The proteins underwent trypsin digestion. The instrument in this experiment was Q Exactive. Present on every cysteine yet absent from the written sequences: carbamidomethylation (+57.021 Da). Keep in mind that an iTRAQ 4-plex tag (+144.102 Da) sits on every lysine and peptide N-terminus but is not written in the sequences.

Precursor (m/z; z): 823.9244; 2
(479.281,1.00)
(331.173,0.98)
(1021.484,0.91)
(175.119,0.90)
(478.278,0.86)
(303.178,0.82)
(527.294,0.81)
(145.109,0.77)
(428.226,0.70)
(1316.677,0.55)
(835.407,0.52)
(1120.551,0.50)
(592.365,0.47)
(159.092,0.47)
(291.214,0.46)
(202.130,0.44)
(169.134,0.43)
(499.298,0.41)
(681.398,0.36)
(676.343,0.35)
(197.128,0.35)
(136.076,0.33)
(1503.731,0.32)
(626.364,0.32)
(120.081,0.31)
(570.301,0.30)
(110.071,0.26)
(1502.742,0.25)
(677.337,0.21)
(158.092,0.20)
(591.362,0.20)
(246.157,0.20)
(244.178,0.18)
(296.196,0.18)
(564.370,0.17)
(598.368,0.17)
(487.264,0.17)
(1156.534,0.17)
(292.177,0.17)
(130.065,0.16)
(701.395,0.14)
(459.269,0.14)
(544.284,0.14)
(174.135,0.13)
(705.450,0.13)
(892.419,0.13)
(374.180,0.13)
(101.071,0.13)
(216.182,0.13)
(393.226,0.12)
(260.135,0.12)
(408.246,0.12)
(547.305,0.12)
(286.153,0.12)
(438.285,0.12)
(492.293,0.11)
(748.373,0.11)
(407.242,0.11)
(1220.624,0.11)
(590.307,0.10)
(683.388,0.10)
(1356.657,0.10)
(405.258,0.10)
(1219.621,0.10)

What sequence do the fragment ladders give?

Given a precursor m/z of 823.9244 and a charge of 2+, the neutral mass equals 1645.834 Da.

y series, read from the C-terminus, beginning at water plus a proton (19.018):
y1 175.119: +156.101 = R
y2 246.157: +71.038 = A
y(n) 590.307: +344.150 = an unassigned stretch
y(n) 677.337: +87.030 = S
y(n) 748.373: +71.036 = A
y(n) 835.407: +87.034 = S
y(n) 1021.484: +186.077 = W
y(n) 1120.551: +99.067 = V
y(n) 1219.621: +99.070 = V
y(n) 1316.677: +97.056 = P
Gap between the last y ion and the whole peptide (MH+): 330.16 = a gap that could be W, or A + D, or E + G, after taking off the terminal +144.10

b ions read from the N-terminal end; the starting point is a proton (1.007):
b1 202.130: +201.123 = G with the terminal +144.10
b2 331.173: +129.043 = E
b3 428.226: +97.053 = P
b4 527.294: +99.068 = V
b5 626.364: +99.070 = V

These steps get as far as GEPVVWSAS{344.150}AR, leaving the gaps open.

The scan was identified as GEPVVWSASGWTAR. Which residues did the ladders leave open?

GWT accounts for the 344.150 gap (calc. 344.148).
Its calculated mass is 1645.833 Da, and the precursor gives 1645.834.

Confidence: 0.99
Assigned peaks: 331.17 is b2, 1021.48 is y9, 175.12 is y1, 303.18 is a2, 527.29 is b4, 145.11 is cleaved tag, 428.23 is b3, 1316.68 is y12, 835.41 is y8, 1120.55 is y10, 159.09 is W immonium, 202.13 is b1, 169.13 is int. PV-CO, 499.30 is a4, 197.13 is int. PV, 626.36 is b5, 677.34 is y6, 158.09 is y1-NH3, 246.16 is y2, 296.20 is int. PVV, 598.37 is a5, 174.14 is a1, 286.15 is int. VW, 748.37 is y7, 1220.62 is y11 isotope, 590.31 is y5, 1219.62 is y11